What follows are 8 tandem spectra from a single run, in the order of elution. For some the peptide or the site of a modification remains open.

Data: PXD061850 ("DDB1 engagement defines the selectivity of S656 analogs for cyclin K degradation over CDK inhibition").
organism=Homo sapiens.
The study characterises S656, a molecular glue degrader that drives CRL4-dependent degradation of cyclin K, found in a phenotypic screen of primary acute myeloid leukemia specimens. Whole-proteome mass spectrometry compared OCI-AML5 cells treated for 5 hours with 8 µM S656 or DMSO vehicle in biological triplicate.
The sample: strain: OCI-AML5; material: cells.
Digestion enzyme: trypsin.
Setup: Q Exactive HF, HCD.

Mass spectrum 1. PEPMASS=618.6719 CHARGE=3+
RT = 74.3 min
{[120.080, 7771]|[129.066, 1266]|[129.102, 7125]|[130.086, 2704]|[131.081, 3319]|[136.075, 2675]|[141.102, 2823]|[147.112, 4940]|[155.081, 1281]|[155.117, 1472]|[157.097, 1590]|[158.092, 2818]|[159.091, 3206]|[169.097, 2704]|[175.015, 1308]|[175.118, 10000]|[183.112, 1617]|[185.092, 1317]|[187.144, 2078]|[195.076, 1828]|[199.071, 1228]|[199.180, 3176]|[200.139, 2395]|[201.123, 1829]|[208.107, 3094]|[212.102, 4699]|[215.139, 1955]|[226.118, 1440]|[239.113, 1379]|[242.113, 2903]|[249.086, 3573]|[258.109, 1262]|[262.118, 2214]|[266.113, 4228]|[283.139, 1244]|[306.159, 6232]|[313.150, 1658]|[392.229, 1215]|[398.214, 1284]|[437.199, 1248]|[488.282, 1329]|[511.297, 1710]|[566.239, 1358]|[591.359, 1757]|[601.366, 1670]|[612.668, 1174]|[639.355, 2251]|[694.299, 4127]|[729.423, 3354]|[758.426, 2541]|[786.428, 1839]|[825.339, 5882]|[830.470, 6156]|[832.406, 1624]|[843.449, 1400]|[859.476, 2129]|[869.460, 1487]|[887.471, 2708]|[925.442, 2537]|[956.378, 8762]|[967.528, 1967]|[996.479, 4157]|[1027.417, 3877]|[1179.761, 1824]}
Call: [Delta:H(2)C(2)]-RNTIQFTHTQIEAIR - low
Identified fragments: 175.12 = y1, 488.28 = y4, 601.37 = y5, 729.42 = y6, 830.47 = y7, 967.53 = y8, 398.21 = b3, 511.30 = b4, 639.36 = b5, 786.43 = b6, 887.47 = b7, 158.09 = y1-NH3, 869.46 = b7-H2O, 758.43 = a6, 859.48 = a7, 612.67 = precursor-H2O+++, 120.08 = imm. F

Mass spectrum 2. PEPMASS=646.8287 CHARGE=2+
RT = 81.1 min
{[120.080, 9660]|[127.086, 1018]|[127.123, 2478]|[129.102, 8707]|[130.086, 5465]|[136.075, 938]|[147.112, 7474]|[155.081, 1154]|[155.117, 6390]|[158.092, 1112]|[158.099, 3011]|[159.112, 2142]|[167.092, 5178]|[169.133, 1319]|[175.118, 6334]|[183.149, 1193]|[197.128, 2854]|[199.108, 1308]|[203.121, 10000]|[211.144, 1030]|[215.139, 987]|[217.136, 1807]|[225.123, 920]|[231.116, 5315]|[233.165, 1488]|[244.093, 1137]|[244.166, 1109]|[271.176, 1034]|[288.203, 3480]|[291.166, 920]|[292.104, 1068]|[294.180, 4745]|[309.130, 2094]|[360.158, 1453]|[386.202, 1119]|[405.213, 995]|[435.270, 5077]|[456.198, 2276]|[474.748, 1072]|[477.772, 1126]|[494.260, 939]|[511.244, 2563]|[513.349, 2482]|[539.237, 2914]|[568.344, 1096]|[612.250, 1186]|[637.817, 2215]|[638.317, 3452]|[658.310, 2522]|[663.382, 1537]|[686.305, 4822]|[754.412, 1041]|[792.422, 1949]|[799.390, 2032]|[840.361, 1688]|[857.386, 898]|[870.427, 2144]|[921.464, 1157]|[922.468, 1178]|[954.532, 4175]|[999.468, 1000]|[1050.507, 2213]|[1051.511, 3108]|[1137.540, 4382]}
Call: MVNH[Carbamidomethyl]FIAEFK - moderate
Identified fragments: 147.11 = y1, 294.18 = y2, 494.26 = y4, 754.41 = y6, 474.75 = y7++, 231.12 = b2, 539.24 = b4, 686.31 = b5, 799.39 = b6, 870.43 = b7, 999.47 = b8, 129.10 = y1-H2O, 130.09 = y1-NH3, 405.21 = y3-H2O, 203.12 = a2, 511.24 = a4, 658.31 = a5, 637.82 = precursor-H2O++, 638.32 = precursor-NH3++, 456.20 = NH[Carbamidomethyl]F internal, 120.08 = imm. F

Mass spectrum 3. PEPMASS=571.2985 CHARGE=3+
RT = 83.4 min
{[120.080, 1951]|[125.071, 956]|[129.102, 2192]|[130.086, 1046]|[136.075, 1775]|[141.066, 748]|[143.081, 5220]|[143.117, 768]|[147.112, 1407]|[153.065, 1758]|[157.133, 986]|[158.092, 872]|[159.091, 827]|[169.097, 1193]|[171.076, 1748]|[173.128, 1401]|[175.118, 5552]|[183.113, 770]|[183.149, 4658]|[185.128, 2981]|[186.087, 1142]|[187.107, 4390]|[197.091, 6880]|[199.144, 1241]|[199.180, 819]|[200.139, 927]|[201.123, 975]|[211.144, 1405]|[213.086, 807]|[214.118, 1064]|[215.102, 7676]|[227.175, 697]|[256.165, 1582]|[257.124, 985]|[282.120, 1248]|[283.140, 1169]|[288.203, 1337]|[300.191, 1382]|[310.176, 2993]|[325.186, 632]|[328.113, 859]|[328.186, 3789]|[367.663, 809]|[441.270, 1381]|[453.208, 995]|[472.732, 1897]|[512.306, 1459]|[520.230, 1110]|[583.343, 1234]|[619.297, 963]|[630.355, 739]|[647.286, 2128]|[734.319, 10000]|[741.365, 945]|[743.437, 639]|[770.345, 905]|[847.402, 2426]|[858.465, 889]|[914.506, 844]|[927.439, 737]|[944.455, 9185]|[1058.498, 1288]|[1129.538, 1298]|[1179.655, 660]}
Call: [Delta:H(2)C(2)]-TSILAAANPISGHYDR - high
Identified fragments: 175.12 = y1, 453.21 = y3, 647.29 = y5, 734.32 = y6, 367.66 = y6++, 847.40 = y7, 944.46 = y8, 472.73 = y8++, 1058.50 = y9, 1129.54 = y10, 215.10 = b2, 328.19 = b3, 441.27 = b4, 512.31 = b5, 583.34 = b6, 158.09 = y1-NH3, 197.09 = b2-H2O, 310.18 = b3-H2O, 187.11 = a2, 300.19 = a3, 143.08 = AA internal, 157.13 = LA-CO internal, 173.13 = SI-CO internal, 183.11 = SI-H2O internal, 183.15 = PI-CO internal, 185.13 = LA internal, 186.09 = AN internal, 199.18 = IL-CO internal, 201.12 = SI internal, 211.14 = PI internal, 214.12 = AAA internal, 227.18 = IL internal, 256.17 = LAA internal, 257.12 = AAN internal, 282.12 = SGH internal, 283.14 = ANP internal, 325.19 = NPI internal, 136.08 = imm. Y

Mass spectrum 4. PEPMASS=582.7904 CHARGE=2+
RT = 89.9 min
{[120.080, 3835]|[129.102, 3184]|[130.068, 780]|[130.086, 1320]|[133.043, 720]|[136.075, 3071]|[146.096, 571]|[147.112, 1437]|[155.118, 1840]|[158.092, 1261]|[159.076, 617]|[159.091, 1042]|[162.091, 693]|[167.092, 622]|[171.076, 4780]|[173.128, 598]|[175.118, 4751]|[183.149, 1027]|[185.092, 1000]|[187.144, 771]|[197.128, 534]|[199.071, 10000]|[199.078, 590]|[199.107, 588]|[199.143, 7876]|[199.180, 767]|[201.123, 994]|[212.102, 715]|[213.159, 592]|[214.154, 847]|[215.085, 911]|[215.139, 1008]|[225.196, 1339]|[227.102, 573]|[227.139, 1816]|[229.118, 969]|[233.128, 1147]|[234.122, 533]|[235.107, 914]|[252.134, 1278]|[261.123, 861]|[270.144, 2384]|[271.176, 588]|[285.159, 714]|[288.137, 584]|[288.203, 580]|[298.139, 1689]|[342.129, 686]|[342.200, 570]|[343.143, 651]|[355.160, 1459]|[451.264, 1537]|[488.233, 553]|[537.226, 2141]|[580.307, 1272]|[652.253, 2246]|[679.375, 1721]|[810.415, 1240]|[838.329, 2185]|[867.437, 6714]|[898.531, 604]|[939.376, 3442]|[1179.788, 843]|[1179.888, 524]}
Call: [Delta:H(2)C(2)]-DGVGMVEYLR - high
Identified fragments: 175.12 = y1, 288.20 = y2, 451.26 = y3, 580.31 = y4, 679.38 = y5, 810.42 = y6, 867.44 = y7, 199.07 = b2, 298.14 = b3, 355.16 = b4, 158.09 = y1-NH3, 271.18 = y2-NH3, 171.08 = a2, 270.14 = a3, 201.12 = VE-CO internal, 229.12 = VE internal, 288.14 = VGM internal, 136.08 = imm. Y

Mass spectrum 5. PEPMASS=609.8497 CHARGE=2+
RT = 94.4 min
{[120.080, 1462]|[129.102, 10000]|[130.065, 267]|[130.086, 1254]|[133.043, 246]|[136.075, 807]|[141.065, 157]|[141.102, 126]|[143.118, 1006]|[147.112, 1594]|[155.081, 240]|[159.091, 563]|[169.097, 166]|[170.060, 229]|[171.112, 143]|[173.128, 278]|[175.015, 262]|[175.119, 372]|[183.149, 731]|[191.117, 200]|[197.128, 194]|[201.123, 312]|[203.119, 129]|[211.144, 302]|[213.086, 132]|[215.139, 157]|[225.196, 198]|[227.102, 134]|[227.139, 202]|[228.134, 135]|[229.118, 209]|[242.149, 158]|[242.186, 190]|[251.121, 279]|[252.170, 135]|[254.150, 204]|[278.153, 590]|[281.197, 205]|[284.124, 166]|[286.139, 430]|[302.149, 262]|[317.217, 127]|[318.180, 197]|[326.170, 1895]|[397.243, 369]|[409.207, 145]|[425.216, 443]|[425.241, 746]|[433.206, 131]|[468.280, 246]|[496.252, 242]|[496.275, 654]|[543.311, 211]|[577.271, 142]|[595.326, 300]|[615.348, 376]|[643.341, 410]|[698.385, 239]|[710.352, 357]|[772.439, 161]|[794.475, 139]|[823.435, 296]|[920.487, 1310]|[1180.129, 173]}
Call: GLKPLDVAFMK - very high
Identified fragments: 147.11 = y1, 278.15 = y2, 425.22 = y3, 496.25 = y4, 595.33 = y5, 710.35 = y6, 823.44 = y7, 920.49 = y8, 171.11 = b2, 794.48 = b8, 129.10 = y1-H2O, 130.09 = y1-NH3, 281.20 = b3-H2O, 143.12 = a2, 286.14 = DVA internal, 318.18 = VAF internal, 326.17 = PLD internal, 425.24 = PLDV internal, 433.21 = DVAF internal, 496.28 = PLDVA internal, 643.34 = PLDVAF internal, 120.08 = imm. F

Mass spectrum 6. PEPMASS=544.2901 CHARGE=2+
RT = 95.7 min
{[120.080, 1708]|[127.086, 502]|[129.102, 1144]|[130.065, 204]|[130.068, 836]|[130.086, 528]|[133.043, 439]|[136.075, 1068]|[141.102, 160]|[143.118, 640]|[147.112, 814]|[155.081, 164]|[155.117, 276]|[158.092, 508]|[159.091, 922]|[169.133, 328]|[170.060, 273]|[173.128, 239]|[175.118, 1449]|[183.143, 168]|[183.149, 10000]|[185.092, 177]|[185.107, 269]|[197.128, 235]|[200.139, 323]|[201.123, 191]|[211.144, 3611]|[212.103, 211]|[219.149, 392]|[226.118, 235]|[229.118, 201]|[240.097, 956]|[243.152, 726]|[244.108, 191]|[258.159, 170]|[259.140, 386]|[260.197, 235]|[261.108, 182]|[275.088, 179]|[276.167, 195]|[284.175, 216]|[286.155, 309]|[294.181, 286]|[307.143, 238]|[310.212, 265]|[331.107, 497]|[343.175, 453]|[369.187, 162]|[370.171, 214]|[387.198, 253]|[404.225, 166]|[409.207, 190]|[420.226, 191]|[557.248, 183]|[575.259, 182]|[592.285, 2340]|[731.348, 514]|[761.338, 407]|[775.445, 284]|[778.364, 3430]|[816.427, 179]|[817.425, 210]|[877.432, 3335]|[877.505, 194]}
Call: [Delta:H(2)C(2)]-AIVWGMQTR - high
Identified fragments: 175.12 = y1, 276.17 = y2, 404.23 = y3, 592.29 = y5, 778.36 = y6, 877.43 = y7, 211.14 = b2, 310.21 = b3, 158.09 = y1-NH3, 259.14 = y2-NH3, 387.20 = y3-NH3, 575.26 = y5-NH3, 761.34 = y6-NH3, 183.15 = a2, 244.11 = WG internal, 258.16 = VW-CO internal, 286.16 = VW internal, 343.18 = VWG internal, 159.09 = imm. W

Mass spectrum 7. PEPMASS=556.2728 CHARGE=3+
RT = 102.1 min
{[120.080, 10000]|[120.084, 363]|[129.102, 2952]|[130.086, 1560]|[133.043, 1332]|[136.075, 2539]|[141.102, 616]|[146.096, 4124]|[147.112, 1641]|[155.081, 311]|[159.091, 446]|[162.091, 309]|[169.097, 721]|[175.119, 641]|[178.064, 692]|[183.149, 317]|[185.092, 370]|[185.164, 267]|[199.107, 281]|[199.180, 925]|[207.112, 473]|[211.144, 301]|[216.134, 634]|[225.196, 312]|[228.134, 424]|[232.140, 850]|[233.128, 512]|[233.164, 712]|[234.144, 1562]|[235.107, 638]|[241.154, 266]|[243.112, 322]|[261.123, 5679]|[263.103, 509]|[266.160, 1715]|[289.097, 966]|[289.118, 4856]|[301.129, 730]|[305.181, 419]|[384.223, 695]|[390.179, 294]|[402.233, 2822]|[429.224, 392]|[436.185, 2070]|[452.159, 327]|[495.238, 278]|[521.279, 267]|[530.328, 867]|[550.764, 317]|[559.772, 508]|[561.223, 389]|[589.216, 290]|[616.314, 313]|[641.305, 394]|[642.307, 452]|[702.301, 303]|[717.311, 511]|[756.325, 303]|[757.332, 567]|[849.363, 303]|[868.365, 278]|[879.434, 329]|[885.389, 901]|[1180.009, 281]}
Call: [Delta:H(2)C(2)]-FDFLC[Carbamidomethyl]QYHKPASK - high
Identified fragments: 147.11 = y1, 234.14 = y2, 305.18 = y3, 402.23 = y4, 530.33 = y5, 559.77 = y9++, 616.31 = y10++, 289.12 = b2, 436.19 = b3, 129.10 = y1-H2O, 130.09 = y1-NH3, 216.13 = y2-H2O, 384.22 = y4-H2O, 550.76 = y9-H2O++, 146.10 = a1, 261.12 = a2, 141.10 = PA-CO internal, 169.10 = PA internal, 235.11 = DF-CO internal, 263.10 = DF internal, 266.16 = HK internal, 289.10 = C[Carbamidomethyl]Q internal, 301.13 = YH internal, 429.22 = YHK internal, 452.16 = C[Carbamidomethyl]QY internal, 589.22 = C[Carbamidomethyl]QYH internal, 120.08 = imm. F, 133.04 = imm. C(cam), 136.08 = imm. Y

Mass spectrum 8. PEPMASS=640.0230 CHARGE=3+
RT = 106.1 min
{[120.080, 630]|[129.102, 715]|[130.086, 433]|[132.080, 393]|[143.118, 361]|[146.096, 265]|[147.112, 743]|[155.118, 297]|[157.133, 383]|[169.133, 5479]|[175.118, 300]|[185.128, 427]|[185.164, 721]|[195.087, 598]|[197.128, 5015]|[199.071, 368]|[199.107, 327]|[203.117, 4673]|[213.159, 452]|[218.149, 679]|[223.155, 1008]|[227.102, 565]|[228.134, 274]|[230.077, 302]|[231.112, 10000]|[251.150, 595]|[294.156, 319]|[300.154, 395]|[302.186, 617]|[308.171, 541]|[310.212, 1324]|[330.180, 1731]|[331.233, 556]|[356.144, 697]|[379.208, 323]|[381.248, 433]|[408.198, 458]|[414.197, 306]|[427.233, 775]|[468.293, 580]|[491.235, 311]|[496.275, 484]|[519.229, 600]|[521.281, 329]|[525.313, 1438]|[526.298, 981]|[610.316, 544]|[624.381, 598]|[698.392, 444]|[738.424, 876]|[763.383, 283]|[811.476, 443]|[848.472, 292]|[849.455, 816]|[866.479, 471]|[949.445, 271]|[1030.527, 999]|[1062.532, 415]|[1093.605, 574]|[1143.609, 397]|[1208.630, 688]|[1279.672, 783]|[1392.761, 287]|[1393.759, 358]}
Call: [Delta:H(2)C(2)]-FGVPVIADGGIQNVGHIAK - high
Identified fragments: 147.11 = y1, 218.15 = y2, 331.23 = y3, 468.29 = y4, 525.31 = y5, 624.38 = y6, 738.42 = y7, 866.48 = y8, 1093.61 = y11, 1208.63 = y12, 1279.67 = y13, 1392.76 = y14, 231.11 = b2, 330.18 = b3, 427.23 = b4, 526.30 = b5, 129.10 = y1-H2O, 130.09 = y1-NH3, 849.46 = y8-NH3, 146.10 = a1, 203.12 = a2, 302.19 = a3, 157.13 = IA-CO internal, 169.13 = VP-CO internal, 185.13 = IA internal, 185.16 = VI-CO internal, 195.09 = GH internal, 197.13 = VP internal, 213.16 = VI internal, 223.16 = HI-CO internal, 228.13 = GGI internal, 230.08 = DGG internal, 251.15 = HI internal, 294.16 = VGH internal, 300.15 = IAD internal, 308.17 = GHI internal, 310.21 = PVI internal, 379.21 = GHIA internal, 381.25 = PVIA internal, 408.20 = NVGH internal, 496.28 = PVIAD internal, 120.08 = imm. F, 1393.76 = y14 M+1